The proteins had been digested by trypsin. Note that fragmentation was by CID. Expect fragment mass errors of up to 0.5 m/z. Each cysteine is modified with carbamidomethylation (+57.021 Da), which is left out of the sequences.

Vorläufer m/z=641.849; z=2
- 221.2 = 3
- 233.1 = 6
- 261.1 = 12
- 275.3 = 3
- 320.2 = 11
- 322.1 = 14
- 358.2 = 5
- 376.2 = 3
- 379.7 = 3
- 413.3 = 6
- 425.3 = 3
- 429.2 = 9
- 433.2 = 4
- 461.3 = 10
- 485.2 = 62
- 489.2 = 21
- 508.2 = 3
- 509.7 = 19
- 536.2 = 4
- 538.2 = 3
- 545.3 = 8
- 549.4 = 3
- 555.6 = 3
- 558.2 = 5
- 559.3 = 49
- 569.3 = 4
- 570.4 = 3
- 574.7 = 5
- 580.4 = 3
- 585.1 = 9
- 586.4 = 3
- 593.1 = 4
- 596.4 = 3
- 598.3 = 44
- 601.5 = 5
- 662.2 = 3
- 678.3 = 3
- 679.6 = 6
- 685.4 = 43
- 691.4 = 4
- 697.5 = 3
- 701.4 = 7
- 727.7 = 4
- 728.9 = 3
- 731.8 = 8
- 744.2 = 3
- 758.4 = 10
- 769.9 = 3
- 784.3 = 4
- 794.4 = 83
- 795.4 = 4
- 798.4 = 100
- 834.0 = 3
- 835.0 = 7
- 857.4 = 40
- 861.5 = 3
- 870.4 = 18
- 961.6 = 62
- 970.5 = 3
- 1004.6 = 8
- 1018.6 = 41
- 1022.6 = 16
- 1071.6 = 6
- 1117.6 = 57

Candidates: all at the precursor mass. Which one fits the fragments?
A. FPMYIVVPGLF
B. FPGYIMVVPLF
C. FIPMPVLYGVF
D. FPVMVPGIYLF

Option C, FIPMPVLYGVF. b and y ions with a match: 5 for A, 4 for B, 15 for C and 4 for D.

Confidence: 99%
Fragment annotation:
233.1	a2
261.1	b2
322.1	y3
358.2	b3
461.3	a4
485.2	y4
489.2	b4
558.2	a5
586.4	b5
598.3	y5
685.4	b6
697.5	y6
794.4	y7
795.4	y7 isotope
798.4	b7
961.6	b8
1018.6	b9
1022.6	y9
1117.6	b10